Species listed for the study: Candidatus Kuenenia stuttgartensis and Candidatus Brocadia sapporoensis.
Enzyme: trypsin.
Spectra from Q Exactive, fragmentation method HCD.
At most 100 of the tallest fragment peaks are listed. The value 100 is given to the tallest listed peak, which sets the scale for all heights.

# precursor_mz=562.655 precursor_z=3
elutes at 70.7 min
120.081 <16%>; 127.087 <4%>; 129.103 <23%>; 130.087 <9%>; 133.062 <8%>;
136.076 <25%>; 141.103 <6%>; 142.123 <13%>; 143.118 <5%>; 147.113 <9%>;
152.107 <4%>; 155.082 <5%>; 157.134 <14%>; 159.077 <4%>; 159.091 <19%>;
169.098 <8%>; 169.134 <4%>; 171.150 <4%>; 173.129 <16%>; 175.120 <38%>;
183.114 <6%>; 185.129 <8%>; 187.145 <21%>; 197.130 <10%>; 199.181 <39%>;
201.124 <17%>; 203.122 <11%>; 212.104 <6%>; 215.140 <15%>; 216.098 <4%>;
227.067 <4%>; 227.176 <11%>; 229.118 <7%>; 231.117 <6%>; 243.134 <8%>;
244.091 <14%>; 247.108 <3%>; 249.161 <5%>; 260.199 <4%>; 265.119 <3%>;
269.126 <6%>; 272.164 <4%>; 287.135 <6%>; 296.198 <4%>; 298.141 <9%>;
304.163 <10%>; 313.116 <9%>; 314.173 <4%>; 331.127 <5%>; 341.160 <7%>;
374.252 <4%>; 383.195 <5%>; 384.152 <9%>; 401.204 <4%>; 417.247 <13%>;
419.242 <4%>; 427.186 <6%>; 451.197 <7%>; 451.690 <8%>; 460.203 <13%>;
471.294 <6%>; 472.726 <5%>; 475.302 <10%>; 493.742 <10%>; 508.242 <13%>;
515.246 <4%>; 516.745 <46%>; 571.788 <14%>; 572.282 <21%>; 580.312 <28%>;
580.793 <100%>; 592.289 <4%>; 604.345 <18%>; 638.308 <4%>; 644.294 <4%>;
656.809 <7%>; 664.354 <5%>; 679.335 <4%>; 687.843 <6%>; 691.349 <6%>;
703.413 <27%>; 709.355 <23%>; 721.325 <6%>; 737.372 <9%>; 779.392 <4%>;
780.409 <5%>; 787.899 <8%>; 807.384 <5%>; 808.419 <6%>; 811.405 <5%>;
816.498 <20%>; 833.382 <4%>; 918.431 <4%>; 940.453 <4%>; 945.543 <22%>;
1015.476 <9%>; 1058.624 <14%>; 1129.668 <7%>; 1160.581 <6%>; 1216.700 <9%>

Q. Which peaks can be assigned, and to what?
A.
ion	m/z
a2	199.18
y1	175.12
y6	703.41
y8	945.54
y7	816.50
y5	604.35
y9	1058.62
b2	227.18
y4	475.30
y11	1216.70
int. DQS-18	313.12
y10	1129.67
int. QSA-18	269.13
int. QSA	287.14
int. DQS	331.13
int. SAL	272.16
y3	374.25
int. ALE	314.17
int. SALE	401.20

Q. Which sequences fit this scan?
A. {"ILDQSALEIVETAKR": "99%"}

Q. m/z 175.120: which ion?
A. m/z: 175.120 | Ion: y1 | Description: the last residue (R), charge 1+

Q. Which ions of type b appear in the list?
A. b2.

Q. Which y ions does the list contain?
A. y1, y3, y4, y5, y6, y7, y8, y9, y10 and y11.